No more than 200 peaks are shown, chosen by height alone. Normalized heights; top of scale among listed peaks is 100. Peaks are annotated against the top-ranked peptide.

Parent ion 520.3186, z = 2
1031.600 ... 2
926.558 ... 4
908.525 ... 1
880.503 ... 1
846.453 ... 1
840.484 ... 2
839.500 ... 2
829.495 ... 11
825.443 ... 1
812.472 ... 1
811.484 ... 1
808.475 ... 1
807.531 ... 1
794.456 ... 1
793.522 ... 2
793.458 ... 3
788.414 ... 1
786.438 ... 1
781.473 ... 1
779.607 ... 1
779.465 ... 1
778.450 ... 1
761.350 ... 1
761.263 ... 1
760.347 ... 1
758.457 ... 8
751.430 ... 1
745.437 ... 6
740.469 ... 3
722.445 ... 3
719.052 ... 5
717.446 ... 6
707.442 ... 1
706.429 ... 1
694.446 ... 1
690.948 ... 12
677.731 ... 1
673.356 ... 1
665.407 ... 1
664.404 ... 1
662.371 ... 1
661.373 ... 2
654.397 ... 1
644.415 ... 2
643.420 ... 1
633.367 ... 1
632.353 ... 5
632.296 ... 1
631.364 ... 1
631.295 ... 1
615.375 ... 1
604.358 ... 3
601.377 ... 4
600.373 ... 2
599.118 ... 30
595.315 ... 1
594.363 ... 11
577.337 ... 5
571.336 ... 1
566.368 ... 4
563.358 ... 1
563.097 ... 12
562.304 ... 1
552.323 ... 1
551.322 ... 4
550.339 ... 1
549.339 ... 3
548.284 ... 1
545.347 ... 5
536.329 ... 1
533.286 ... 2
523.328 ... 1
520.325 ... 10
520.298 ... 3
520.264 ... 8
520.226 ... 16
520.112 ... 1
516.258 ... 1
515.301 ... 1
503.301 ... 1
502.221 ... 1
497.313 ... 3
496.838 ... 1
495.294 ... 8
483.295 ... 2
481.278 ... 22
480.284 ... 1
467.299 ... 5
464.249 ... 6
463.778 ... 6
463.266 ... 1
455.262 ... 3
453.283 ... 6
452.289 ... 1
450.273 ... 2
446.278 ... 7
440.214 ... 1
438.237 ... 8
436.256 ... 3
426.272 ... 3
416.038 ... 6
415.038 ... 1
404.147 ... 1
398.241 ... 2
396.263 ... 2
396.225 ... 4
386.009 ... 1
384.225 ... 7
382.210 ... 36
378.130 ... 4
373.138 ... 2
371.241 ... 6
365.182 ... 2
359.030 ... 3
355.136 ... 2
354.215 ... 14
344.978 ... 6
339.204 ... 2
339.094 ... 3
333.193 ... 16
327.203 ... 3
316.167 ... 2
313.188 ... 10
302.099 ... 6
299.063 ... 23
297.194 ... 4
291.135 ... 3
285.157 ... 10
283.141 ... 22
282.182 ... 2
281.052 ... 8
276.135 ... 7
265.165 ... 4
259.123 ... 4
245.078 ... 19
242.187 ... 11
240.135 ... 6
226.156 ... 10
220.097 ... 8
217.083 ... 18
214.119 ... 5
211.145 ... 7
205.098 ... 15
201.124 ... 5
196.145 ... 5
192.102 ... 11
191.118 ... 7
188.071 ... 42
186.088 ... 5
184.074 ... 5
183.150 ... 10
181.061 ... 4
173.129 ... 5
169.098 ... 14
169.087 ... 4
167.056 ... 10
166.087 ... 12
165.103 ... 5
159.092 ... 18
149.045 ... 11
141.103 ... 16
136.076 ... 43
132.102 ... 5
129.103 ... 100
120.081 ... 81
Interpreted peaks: {"205.10": "y1 +W", "333.19": "y2 +K", "446.28": "y3 +L", "545.35": "y4 +V", "644.42": "y5 +V", "758.46": "y6 +N", "829.50": "y7 +A", "463.78": "y8++ +P", "211.15": "b2 +IP", "282.18": "b3 +A", "396.23": "b4 +N", "495.29": "b5 +V", "594.36": "b6 +V", "707.44": "b7 +L", "316.17": "y2-NH3", "812.47": "y7-NH3", "455.26": "y8-NH3++", "577.34": "b6-NH3", "183.15": "a2", "467.30": "a5", "566.37": "a6", "159.09": "imm. W"}
Assignment: IPANVVLKW
Match probability: 90%
Modifications: none
Formula: C51H82N12O11
Calculated mass: 1038.6226 Da
Precursor error: +0.0 ppm
Explained intensity: 14%
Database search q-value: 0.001
Source protein: Protein Hikeshi (HIKESHI, Q53FT3)
Protein positions: 172-180
Organism: Homo sapiens
Order not shown by the fragments: none

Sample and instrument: Derived from Homo sapiens. Sample details: material: lung tumor tissue; clinical group: non-small cell lung carcinoma; extract: MHC class I immunoprecipitation (W6/32), eluted peptides. Peptides analyzed as is, no protease digest. MS used: orbitrap.